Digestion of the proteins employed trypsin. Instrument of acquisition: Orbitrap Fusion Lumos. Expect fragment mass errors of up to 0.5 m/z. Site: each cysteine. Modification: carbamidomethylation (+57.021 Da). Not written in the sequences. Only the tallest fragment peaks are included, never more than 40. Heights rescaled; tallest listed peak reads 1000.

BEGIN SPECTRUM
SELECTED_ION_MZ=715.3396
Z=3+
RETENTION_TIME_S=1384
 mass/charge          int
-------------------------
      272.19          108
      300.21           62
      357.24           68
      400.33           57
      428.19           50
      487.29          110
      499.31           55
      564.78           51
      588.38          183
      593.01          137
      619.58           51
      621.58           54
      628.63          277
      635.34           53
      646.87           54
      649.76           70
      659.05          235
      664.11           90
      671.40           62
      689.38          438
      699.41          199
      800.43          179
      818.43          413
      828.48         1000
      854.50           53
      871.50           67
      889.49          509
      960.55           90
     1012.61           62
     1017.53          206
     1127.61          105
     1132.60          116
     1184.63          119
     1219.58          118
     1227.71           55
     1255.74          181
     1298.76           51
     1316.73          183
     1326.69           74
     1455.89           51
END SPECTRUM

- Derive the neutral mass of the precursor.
  M = (m/z − 1.00728) × 3 = 2142.997 Da.

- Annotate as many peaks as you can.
  y2: 272.19
y3: 400.33
y4: 487.29
y5: 588.38
y6: 689.38
y7: 818.43
y8: 889.49
y9: 960.55
y10: 1017.53
y11: 1132.60
y12: 1219.58
y13: 1316.73
y13++: 659.05
b7: 699.41
b8: 828.48
b10: 1012.61
b11: 1127.61
b12: 1184.63
b12++: 593.01
b13: 1255.74
b13++: 628.63
b14: 1326.69
b14++: 664.11
b15: 1455.89
y8-H2O: 871.50
b13-H2O++: 619.58
y7-H2O or a8: 800.43

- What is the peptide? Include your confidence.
  * ARPATMAEPSDGAAETTSQPR (0.99)